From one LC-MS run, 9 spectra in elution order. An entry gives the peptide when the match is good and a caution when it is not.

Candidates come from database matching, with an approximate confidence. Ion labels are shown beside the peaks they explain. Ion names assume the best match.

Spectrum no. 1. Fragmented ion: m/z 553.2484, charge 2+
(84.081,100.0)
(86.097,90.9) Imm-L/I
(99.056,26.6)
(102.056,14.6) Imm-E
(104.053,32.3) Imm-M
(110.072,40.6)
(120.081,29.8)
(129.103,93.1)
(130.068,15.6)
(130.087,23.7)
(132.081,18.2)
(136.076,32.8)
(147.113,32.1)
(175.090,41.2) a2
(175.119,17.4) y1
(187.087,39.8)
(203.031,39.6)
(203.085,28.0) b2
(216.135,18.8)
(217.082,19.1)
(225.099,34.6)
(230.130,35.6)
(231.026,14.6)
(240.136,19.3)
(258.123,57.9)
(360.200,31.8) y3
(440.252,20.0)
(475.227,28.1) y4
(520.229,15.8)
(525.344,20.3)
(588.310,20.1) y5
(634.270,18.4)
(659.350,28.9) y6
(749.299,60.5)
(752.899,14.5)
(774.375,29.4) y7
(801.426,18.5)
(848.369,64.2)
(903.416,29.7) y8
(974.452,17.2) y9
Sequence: MAEDAIDANR
Confidence: 0.90
Formula: C43H72N14O18S
Specificity: one end was not made by the enzyme

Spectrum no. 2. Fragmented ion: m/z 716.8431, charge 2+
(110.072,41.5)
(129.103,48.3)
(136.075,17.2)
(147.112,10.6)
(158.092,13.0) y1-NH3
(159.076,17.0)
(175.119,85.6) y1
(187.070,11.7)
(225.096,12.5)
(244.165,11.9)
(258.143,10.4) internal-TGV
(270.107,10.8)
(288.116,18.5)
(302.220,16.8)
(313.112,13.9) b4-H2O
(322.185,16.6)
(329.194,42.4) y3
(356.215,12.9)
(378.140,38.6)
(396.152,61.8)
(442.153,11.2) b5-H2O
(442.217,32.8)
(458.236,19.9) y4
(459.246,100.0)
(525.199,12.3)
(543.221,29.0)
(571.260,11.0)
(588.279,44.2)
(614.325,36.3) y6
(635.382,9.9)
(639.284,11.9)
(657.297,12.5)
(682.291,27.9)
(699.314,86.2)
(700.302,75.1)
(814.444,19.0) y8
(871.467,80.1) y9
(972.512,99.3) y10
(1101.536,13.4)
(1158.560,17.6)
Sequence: GDTGETGVTGVEGPR selected as M+1
Confidence: 0.99
Formula: C57H94N18O25

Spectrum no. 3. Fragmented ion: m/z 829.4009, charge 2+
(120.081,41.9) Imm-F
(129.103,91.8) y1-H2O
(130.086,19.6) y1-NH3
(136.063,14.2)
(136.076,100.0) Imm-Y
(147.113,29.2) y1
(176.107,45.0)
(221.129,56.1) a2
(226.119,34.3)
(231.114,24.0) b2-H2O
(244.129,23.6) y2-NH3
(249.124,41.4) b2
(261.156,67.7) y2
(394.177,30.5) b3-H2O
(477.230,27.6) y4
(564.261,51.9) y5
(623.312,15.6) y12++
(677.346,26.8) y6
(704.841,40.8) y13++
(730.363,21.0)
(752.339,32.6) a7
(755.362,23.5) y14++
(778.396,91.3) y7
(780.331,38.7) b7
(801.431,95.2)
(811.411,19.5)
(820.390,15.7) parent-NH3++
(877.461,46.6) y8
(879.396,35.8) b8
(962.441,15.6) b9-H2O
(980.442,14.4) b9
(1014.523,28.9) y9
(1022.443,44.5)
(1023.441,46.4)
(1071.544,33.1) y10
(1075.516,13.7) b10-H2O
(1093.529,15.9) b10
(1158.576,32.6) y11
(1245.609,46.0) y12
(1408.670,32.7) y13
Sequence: FTYSSGHVTLSSENK selected as M+1
Confidence: 0.99
Formula: C72H109N19O26

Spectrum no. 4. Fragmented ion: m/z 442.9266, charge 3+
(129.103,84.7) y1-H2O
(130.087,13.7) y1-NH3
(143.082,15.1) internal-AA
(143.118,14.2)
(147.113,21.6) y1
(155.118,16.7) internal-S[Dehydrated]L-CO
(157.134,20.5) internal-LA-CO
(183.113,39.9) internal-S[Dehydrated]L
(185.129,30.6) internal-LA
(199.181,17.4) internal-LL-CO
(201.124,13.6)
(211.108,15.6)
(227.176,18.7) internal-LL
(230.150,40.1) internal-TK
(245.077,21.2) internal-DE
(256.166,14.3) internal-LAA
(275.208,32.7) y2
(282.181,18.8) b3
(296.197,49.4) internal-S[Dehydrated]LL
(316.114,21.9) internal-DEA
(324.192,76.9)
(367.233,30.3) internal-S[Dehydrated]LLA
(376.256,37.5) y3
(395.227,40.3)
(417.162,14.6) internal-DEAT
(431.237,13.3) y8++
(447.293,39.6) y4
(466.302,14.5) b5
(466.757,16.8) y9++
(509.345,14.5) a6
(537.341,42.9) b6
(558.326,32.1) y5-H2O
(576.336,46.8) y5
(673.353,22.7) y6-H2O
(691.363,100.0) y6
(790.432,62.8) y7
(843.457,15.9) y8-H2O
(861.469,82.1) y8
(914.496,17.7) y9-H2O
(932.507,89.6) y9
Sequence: VS[Dehydrated]LLAAVDEATKK
Confidence: 0.85
Formula: C59H103N15O19

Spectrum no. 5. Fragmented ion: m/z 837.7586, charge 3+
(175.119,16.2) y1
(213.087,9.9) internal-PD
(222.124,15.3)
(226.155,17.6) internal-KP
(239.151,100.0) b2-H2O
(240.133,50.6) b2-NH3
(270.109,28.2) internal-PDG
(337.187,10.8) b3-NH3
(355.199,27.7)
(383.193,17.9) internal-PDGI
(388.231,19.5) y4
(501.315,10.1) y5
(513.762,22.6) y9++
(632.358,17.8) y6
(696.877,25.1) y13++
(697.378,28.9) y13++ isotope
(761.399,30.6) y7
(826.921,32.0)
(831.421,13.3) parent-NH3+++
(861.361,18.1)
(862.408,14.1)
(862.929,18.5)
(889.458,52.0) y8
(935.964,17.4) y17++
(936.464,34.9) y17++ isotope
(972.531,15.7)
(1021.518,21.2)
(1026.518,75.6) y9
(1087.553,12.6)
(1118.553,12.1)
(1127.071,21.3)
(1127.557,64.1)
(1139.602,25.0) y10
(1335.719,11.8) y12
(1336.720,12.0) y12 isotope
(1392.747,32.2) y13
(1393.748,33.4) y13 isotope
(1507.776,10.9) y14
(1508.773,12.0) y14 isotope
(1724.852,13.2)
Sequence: QKPDGIFSEDGPVIHQEMIGGVR selected as M+2
Confidence: 0.99
Formula: C109H173N31O35S

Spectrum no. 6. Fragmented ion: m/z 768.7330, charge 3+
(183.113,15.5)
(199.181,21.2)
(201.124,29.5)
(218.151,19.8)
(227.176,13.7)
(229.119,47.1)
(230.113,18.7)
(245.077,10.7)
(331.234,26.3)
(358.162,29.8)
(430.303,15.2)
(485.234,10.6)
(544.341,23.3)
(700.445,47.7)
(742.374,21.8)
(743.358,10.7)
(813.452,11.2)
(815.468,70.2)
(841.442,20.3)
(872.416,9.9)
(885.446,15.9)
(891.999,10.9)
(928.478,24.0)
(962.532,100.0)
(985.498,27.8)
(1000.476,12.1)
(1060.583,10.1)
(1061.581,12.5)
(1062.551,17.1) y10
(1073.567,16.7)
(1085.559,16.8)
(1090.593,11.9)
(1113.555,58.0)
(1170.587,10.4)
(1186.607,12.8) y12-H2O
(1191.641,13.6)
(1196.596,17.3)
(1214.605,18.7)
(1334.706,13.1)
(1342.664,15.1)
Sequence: VKGSQDVSQVAAAGEEVVESSVK selected as M+1
Confidence: 0.40

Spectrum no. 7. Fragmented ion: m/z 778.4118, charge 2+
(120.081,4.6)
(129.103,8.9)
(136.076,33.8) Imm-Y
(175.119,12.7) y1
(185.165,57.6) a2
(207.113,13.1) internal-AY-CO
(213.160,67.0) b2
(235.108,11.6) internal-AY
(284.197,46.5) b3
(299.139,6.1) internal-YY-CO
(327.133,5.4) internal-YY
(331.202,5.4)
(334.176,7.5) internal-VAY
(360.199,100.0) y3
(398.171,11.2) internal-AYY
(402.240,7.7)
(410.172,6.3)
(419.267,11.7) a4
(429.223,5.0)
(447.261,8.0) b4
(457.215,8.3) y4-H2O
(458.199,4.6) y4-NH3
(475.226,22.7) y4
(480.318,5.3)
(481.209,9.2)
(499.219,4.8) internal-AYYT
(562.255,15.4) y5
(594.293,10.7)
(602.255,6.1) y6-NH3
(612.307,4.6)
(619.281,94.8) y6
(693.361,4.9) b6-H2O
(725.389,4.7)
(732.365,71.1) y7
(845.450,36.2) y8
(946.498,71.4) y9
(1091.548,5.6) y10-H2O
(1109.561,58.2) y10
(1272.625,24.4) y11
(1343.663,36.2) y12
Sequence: LVAYYTLIGSN[Deamidated]GQR
Confidence: 0.98
Formula: C70H110N18O22

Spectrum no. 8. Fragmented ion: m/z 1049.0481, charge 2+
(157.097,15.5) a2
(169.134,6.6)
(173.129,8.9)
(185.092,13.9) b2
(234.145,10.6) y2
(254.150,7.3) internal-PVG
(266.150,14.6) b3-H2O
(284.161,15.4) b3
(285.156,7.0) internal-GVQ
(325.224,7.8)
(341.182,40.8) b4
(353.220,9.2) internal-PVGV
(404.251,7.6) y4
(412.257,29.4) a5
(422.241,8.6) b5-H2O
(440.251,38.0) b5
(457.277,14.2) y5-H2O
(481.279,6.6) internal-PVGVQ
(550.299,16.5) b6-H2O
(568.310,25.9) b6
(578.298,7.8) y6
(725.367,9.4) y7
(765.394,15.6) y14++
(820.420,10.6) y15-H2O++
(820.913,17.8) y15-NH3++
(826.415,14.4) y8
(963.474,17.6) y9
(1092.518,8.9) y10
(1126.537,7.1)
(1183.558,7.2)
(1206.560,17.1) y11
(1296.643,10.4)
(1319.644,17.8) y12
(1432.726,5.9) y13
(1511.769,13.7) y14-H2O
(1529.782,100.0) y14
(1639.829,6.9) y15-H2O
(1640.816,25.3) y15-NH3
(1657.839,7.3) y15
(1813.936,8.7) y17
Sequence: SPVGVQPILNEHTFCAGLSK
Confidence: 0.99
Formula: C93H149N25O28S

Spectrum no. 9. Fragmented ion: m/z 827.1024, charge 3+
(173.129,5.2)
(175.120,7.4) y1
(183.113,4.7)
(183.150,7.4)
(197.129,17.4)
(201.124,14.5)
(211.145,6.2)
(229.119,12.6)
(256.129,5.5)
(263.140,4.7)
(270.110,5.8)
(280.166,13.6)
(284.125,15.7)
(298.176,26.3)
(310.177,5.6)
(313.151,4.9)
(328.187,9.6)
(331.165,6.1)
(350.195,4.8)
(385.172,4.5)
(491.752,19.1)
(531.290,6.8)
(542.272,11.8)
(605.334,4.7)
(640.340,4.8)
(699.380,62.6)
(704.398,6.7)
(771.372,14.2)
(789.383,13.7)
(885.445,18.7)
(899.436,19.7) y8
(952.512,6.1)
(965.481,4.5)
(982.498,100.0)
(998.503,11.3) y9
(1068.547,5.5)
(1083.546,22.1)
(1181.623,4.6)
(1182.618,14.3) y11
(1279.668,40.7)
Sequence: KMMEEIIKYEALVGSHESNIR selected as M+2
Confidence: 0.60

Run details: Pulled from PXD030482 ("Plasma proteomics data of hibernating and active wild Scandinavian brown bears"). Sample origin: Ursus arctos arctos. Plasma proteomics of wild subadult Scandinavian brown bears sampled during hibernation (winter) and in the active state (summer). Paired winter and summer samples from the same bears allow identification of proteins linked to hibernation physiology. Sample conditions: material: blood plasma (EDTA); extract: 50K MWCO filter permeate. Cleaved with trypsin. Run on Q Exactive HF, fragmented with HCD.